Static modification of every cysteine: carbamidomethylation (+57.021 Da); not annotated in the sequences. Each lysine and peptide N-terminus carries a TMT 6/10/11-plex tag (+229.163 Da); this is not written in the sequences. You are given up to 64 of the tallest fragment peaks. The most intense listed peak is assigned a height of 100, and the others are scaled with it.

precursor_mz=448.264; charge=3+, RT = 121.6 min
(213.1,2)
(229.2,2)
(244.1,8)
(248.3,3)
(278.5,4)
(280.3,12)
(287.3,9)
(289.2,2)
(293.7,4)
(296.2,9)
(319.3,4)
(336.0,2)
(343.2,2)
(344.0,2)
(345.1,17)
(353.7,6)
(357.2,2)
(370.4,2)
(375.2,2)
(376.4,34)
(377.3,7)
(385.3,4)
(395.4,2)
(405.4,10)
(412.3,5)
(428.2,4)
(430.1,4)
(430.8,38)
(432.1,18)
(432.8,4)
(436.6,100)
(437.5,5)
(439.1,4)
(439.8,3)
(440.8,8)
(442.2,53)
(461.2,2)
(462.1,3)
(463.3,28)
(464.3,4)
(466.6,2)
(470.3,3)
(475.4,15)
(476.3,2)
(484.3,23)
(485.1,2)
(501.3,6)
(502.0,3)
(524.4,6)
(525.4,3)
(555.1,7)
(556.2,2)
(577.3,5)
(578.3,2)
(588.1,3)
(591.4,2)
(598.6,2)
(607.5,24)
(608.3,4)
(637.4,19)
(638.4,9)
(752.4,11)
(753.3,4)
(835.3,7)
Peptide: FFIDQSK (prob. 99%)
Modified residues: only the fixed ones; Calculated monoisotopic mass: 1341.7698 Da; Share of listed intensity explained: 35%; Cleavages seen: 5 of 6; Protein: Heat shock protein 75 kDa, mitochondrial (TRAP1, Q12931); Location: 425-431; Neutral mass: 1341.770 Da; Order not fixed by the main ion series: F1-F2
Fragment annotation:
- y(1), 376.4
- y(2), 463.3
- y(3), 591.4
- y(3)²⁺, 296.2
- y(4)²⁺, 353.7
- b(2), 524.4
- b(3), 637.4
- b(4), 752.4
- b(5)²⁺, 440.8
- b(6)-H2O²⁺ or y(6)-NH3²⁺, 475.4
- prec-H2O³⁺, 442.2
- y(2) M+1, 464.3
- b(2) M+1, 525.4
- b(3) M+1, 638.4
- b(4) M+1, 753.3

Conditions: The sample originates from Homo sapiens. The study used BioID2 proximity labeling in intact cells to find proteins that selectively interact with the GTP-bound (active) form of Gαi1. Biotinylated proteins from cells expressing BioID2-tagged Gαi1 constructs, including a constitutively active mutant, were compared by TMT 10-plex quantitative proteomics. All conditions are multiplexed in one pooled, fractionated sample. Digestion enzyme: trypsin. MS instrument: Orbitrap Fusion | fragmentation: CID. Fragments were measured at unit resolution, so match them within 0.5 m/z.